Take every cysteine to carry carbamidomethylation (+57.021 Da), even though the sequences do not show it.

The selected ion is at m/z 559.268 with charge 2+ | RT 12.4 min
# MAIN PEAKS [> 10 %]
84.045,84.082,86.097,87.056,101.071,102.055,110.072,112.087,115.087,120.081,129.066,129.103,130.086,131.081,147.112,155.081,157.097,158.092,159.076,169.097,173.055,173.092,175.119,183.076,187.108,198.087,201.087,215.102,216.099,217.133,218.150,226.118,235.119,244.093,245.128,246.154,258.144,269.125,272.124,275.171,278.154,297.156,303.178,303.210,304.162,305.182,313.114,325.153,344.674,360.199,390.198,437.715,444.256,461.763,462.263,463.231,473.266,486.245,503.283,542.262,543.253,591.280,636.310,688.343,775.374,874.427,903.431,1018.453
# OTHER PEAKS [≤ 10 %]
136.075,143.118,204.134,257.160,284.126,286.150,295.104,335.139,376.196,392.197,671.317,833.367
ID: VDGASPQANMK - 0.99
Modifications: none
Molecular formula: C45H76N14O17S
Intensity explained: 41%
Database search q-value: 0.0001
Protein: MJ0042 family finger-like domain/tetratricopeptide repeat protein (MXAN_1942, Q1DAZ3)
Position in protein: 795-805
Taxon: Myxococcus xanthus
Observed mass: 1116.521 Da
Fragment ions: 84.045 is immonium Q-NH3 | 84.082 is immonium K-NH3 | 87.056 is immonium N | 101.071 is immonium Q | 129.103 is y1-H2O | 130.086 is y1-NH3 | 147.112 is y1 | 187.108 is a2 | 198.087 is internal-GAS-H2O | 215.102 is b2 | 216.099 is internal-GAS | 244.093 is internal-DGA | 272.124 is b3 | 278.154 is y2 | 297.156 is internal-PQA | 325.153 is b4-H2O | 344.674 is y6²⁺ | 392.197 is y3 | 463.231 is y4 | 671.317 is y6-NH3 | 688.343 is y6 | 775.374 is y7 | 903.431 is y9 | 1018.453 is y10

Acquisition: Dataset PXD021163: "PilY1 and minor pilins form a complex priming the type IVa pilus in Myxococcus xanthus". Sample from Myxococcus xanthus DK 1622. Sample details: strain: DK1622 derivative. The protease here was trypsin. The instrument in this experiment was Q Exactive.